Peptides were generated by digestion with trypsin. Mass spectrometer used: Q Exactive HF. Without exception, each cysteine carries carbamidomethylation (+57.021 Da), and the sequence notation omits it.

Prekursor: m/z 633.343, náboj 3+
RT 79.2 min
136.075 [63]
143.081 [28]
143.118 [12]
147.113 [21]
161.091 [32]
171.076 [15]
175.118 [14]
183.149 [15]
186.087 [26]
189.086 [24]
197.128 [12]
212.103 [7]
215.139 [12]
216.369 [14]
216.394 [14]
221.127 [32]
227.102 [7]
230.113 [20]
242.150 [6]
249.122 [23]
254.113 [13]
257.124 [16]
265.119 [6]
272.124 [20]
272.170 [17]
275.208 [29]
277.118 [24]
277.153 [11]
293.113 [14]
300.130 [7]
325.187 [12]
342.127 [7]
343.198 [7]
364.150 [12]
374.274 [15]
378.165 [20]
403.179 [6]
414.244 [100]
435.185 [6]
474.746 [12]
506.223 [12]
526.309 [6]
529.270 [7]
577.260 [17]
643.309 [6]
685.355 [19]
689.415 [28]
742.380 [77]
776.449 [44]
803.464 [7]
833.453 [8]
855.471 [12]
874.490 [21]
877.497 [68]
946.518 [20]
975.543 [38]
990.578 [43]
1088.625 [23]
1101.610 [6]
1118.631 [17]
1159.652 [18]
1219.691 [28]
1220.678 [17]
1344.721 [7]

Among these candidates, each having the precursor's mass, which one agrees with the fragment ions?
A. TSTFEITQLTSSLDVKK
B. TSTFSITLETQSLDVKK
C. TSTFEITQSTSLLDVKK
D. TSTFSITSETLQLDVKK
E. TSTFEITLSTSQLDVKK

Answer: A, TSTFEITQLTSSLDVKK.

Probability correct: 99%
Interpreted peaks: 147.113 = y1; 275.208 = y2; 374.274 = y3; 689.415 = y6; 776.449 = y7; 877.497 = y8; 990.578 = y9; 1118.631 = y10; 1219.691 = y11; 855.471 = y15^2; 189.086 = b2; 1101.610 = y10-NH3; 171.076 = b2-H2O; 272.124 = b3-H2O; 161.091 = a2; 325.187 = internal ITQ-H2O; 343.198 = internal ITQ; 378.165 = internal TFE; 403.179 = internal SSLD
Looks chimeric with: AAYEAAVAANNAANAALTAENTAIKK, charge 4, m/z 633.83; its peaks: 143.081 = b2; 435.185 = b4; 506.223 = b5; 577.260 = b6; 803.464 = y7; 975.543 = y9; 1088.625 = y10